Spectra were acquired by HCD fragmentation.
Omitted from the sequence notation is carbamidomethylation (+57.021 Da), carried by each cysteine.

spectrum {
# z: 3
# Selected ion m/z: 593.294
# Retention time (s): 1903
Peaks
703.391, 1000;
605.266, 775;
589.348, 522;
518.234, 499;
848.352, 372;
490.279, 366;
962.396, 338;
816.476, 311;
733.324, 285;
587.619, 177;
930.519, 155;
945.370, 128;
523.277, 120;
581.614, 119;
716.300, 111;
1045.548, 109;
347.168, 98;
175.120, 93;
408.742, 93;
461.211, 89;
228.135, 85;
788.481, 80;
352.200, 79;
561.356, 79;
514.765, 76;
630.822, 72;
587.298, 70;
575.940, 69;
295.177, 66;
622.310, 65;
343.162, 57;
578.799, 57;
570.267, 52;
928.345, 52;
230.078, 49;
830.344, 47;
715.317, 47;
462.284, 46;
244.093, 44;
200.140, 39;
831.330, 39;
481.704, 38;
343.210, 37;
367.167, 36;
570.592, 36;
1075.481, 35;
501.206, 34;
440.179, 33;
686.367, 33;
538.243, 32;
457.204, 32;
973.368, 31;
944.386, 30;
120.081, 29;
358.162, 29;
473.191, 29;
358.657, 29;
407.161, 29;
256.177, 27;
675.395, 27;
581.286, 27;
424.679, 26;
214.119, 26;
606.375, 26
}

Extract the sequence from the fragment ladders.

Since the precursor at m/z 593.294 has charge 3+, its neutral mass is 1776.860 Da.

y ladder from the C-terminus, baseline water + proton = 19.018:
y1 175.120: +156.102 = R
y3 347.168: +172.048 = a gap that fits D + G (order open)
y4 461.211: +114.043 = N
y5 518.234: +57.023 = G
y6 605.266: +87.032 = S
y7 733.324: +128.058 = Q
y8 848.352: +115.028 = D
y9 962.396: +114.044 = N
y10 1075.481: +113.085 = L/I
What remains between the final y ion and the whole peptide (MH+)? 702.39 = residues left unassigned

b series (read from the N-terminus; start 1.007, a proton):
b2 256.177: +255.170 = a gap that fits R + V (order open)
b3 343.210: +87.033 = S
b4 490.279: +147.069 = F
b5 589.348: +99.069 = V
b6 703.391: +114.043 = N
b7 816.476: +113.085 = L/I
b8 930.519: +114.043 = N
b9 1045.548: +115.029 = D

Combined: (255.170 Da)SFVNLNDQSGN(172.048 Da)R. These steps give only the mass of each gap. Leu and Ile weigh the same, so both are written L.

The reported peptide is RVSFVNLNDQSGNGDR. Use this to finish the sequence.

255.170 Da is RV, whose residues add up to 255.170.
172.048 Da is GD, whose residues add up to 172.048.
Total: 1776.850 Da calculated, 1776.860 Da from the precursor.

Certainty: high
Peaks accounted for: {"120.081": "b2-17^2", "175.120": "y1", "200.140": "internal NL-28", "214.119": "internal VN", "228.135": "internal NL", "230.078": "internal ND", "244.093": "internal DQ", "256.177": "b2", "295.177": "b5^2", "343.162": "internal LND", "343.210": "b3", "347.168": "y3", "352.200": "b6^2", "358.162": "y7-18^2", "358.657": "y7-17^2", "367.167": "y7^2", "408.742": "b7^2", "424.679": "y8^2", "457.204": "internal NLND", "461.211": "y4", "462.284": "a4", "473.191": "y9-17^2", "481.704": "y9^2", "490.279": "b4", "501.206": "y5-17", "514.765": "b9-17^2", "518.234": "y5", "523.277": "b9^2", "538.243": "y10^2", "561.356": "a5", "578.799": "b10-17^2", "587.619": "precursor-17^3", "589.348": "b5", "605.266": "y6", "622.310": "b11-17^2", "630.822": "b11^2", "675.395": "a6", "686.367": "b6-17", "703.391": "b6", "715.317": "y7-18", "716.300": "y7-17", "733.324": "y7", "788.481": "a7", "816.476": "b7", "830.344": "y8-18", "831.330": "y8-17", "848.352": "y8", "930.519": "b8", "944.386": "y9-18", "945.370": "y9-17", "962.396": "y9", "1045.548": "b9", "1075.481": "y10"}